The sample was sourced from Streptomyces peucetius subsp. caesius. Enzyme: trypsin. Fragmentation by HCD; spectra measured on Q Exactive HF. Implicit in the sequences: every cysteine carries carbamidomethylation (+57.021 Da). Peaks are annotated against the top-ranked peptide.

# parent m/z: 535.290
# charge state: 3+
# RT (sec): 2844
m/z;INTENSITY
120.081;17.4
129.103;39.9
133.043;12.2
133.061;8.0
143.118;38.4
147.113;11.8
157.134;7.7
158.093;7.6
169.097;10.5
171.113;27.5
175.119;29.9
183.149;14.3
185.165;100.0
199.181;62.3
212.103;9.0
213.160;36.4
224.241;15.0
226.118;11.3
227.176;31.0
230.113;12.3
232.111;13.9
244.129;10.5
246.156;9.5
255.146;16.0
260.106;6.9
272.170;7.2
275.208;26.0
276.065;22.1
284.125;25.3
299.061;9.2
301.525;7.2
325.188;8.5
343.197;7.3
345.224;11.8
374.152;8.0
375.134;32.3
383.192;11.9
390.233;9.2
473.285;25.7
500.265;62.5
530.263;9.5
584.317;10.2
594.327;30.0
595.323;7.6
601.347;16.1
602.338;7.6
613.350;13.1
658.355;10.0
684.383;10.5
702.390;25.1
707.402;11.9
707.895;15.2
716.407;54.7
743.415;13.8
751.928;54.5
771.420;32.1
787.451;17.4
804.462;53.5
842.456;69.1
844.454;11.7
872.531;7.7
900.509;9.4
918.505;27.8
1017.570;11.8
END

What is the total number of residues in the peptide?
14 residues.

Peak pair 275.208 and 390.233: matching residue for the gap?
Measured gap 115.025 versus residue mass 115.027: a match to aspartate (D).

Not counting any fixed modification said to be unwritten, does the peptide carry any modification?
Negative.

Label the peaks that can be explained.
imm(F)	120.081
y(1)-H2O	129.103
imm(C(cam))	133.043
y(1)	147.113
a(2)	185.165
b(2)	213.160
y(2)	275.208
int NPL	325.188
int CVN	374.152
int VDC	375.134
y(3)	390.233
int PLGFD	530.263
y(5)	594.327
int PLGFDK	658.355
y(7)	804.462
y(8)	918.505
y(9)	1017.570

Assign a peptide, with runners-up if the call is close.
LVVDCVNPLGFDKK
Estimated probability: 99%
Could also be: n/a
Apparently also in the isolation window: VAALREFLTQQVAR [z=3] - b(2) 171.113, y(1) 175.119, y(2) 246.156, y(3) 345.224, y(4) 473.285, y(6) 702.390, b(7) 787.451